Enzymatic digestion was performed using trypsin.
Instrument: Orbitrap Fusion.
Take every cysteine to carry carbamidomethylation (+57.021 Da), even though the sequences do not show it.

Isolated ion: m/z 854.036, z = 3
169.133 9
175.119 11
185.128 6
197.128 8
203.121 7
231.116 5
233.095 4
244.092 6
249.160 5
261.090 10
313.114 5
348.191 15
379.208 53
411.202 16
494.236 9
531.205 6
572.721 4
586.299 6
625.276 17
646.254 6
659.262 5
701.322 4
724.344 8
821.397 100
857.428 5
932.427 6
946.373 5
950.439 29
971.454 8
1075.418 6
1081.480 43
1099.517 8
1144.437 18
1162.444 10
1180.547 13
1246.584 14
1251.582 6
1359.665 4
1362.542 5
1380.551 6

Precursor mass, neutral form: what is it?
2559.086 Da [(m/z − 1.00728) × 3].

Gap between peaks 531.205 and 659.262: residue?
The gap comes to 128.057. The residue that fits is glutamine (Q), residue mass 128.059.

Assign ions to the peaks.
int. PV-CO	169.133
y1	175.119
int. PV	197.128
int. VM-CO	203.121
int. VM	231.116
int. ME-CO	233.095
b3	244.092
int. ME	261.090
b4-H2O	313.114
y3	379.208
y7++	411.202
y4	494.236
b6	531.205
y5	625.276
b7	659.262
y6	724.344
y7	821.397
y8-H2O	932.427
b10	946.373
y8	950.439
b11	1075.418
y9	1081.480
b12-H2O	1144.437
b12	1162.444
y10	1180.547
y11	1251.582
b14-H2O	1362.542
b14	1380.551

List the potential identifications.
GDASAEQTDAESFAVMEPVMDGFR (confidence 99%)

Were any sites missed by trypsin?
Count: 0.

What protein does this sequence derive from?
Catalase-peroxidase (katG, Q5LLG6, Ruegeria pomeroyi), residues 564 to 587.